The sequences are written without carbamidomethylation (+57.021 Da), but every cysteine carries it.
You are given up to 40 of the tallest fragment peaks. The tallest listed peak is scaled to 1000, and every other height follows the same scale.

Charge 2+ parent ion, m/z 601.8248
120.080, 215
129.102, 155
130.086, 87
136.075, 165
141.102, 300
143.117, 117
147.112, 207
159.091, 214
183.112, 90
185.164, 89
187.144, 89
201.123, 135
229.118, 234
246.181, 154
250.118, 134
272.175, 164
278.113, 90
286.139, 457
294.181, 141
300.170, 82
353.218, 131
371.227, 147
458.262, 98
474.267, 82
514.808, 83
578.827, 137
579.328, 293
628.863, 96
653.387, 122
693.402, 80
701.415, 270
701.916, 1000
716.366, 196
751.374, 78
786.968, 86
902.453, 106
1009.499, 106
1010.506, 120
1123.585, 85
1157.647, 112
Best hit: LSAWIEEINK
Confidence: 60%
Alternative assignments: something unlisted (40%)
Observed mass: 1201.635 Da
Assignments:
m/z 129.102: y1-H2O+
m/z 130.086: y1-NH3+
m/z 147.112: y1+
m/z 159.091: imm(W)
m/z 183.112: b2-H2O+
m/z 201.123: b2+

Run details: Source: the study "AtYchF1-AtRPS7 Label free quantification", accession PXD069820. Species: Arabidopsis thaliana. The sample: material: whole seedlings; time: 11 days old. The enzyme used for digestion was trypsin. Acquisition: HCD on Orbitrap Fusion Lumos.